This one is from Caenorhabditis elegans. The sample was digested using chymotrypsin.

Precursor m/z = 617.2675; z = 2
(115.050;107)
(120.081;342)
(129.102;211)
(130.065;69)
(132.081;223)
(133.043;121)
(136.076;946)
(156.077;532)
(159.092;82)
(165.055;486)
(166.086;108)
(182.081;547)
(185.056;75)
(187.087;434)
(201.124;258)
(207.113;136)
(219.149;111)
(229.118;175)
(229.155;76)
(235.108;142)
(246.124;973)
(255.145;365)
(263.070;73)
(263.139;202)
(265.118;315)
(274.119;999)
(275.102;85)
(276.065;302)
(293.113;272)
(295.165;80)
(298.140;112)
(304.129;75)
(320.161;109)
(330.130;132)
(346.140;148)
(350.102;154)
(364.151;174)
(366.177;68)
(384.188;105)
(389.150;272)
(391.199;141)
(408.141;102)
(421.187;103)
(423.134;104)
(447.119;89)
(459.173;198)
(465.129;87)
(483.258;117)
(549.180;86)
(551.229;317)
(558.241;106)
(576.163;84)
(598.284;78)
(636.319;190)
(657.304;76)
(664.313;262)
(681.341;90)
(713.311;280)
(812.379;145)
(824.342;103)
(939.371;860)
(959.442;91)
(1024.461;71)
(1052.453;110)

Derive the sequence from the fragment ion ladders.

Given a precursor m/z of 617.2675 and a charge of 2+, the neutral mass equals 1232.520 Da.

Reading from the N-terminal end, the b series starts at a proton (1.007):
b(n) 391.199: +390.192 = an unread stretch
b(n) 551.229: +160.030 = C(+57.02)
b(n) 664.313: +113.084 = L/I
b(n) 824.342: +160.029 = C(+57.02)
b(n) 939.371: +115.029 = D
b(n) 1052.453: +113.082 = L/I
End of the b ladder to MH+ - H2O: 163.06 = Y

These steps get as far as (390.192 Da)C[+57.0215]LC[+57.0215]DLY, leaving the gaps open. L = Leu or Ile.

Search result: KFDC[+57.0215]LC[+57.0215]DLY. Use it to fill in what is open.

- KFD: calculated 390.190, observed 390.192
Peptide mass: 1232.521 Da (calculated).

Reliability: 99%
What each peak is: Imm-F (120.081), Imm-C(cam) (133.043), Imm-Y (136.076), y1 (182.081), y2 (295.165), int. DC[+57.0215]L (389.150), b3 (391.199), int. FDC[+57.0215] (423.134), int. DC[+57.0215]LC[+57.0215] (549.180), b4 (551.229), a5 (636.319), b5 (664.313), b6 (824.342), b7 (939.371), a8 (1024.461), b8 (1052.453)